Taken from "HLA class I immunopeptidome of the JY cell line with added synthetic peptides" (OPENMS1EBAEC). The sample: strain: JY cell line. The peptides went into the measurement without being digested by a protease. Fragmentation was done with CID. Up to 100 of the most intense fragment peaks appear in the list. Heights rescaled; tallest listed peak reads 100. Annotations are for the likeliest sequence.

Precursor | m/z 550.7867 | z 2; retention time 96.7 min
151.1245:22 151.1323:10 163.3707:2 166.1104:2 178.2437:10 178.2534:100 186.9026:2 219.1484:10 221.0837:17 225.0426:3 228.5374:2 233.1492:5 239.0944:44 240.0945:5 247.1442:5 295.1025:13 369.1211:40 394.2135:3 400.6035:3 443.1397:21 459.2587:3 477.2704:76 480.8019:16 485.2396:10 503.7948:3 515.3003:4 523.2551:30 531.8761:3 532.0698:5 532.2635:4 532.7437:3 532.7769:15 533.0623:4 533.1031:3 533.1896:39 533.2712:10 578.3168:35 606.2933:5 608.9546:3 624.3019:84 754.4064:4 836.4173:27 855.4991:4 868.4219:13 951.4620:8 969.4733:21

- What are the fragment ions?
  - a2, 219.1484
- y2, 233.1492
- b2, 247.1442
- b3, 394.2135
- y4-H2O, 459.2587
- y4, 477.2704
- b4, 523.2551
- y5, 578.3168
- b5-H2O, 606.2933
- b5, 624.3019
- y7-H2O, 836.4173
- b7, 868.4219
- b8-H2O, 951.4620
- b8, 969.4733

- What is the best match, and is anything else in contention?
  FVFETPFTL (almost certain, 99%)